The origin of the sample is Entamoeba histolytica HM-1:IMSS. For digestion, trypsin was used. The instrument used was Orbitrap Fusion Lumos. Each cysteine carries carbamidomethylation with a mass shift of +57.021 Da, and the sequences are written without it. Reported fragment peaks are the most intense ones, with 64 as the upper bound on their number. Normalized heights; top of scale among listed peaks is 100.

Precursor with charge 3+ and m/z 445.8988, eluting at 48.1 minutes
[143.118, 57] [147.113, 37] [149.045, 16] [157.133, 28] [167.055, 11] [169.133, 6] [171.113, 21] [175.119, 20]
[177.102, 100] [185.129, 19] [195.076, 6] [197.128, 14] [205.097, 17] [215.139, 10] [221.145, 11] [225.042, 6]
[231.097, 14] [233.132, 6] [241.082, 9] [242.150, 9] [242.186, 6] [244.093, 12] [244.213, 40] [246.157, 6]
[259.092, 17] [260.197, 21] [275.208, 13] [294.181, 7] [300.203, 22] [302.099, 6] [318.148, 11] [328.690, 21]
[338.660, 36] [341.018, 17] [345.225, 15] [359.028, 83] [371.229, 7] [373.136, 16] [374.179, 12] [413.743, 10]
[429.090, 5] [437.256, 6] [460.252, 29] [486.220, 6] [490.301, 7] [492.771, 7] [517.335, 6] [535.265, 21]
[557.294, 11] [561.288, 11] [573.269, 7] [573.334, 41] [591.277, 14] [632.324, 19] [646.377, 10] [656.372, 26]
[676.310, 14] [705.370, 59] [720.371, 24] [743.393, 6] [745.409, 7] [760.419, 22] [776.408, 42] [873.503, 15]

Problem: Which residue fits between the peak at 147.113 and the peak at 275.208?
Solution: The residue matching the gap of 128.095 is lysine (K), residue mass 128.095.

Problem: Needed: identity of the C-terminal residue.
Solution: K = lysine.

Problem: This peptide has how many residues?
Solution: 11 residues long.

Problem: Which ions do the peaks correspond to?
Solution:
- 147.113: y1 +K
- 275.208: y2 +K
- 517.335: y4 +EI
- 646.377: y5 +E
- 760.419: y6 +N
- 873.503: y7 +L
- 437.256: y7++
- 205.097: b2 +GF
- 743.393: y6-NH3
- 492.771: y8-H2O++
- 557.294: y9-H2O++
- 177.102: a2
- 371.229: internal EIK
- 373.136: internal NEE
- 486.220: internal EELN

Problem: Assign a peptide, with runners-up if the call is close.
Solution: {"GFEELNEEIKK": 0.99}

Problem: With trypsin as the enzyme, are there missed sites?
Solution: No cut occurred after K10, so the count is 1.

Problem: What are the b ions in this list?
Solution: b2.

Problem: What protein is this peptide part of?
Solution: proton-translocating NAD(P)(+) transhydrogenase (EHI_014030, A0A8U0WPM4), residues 518 to 528.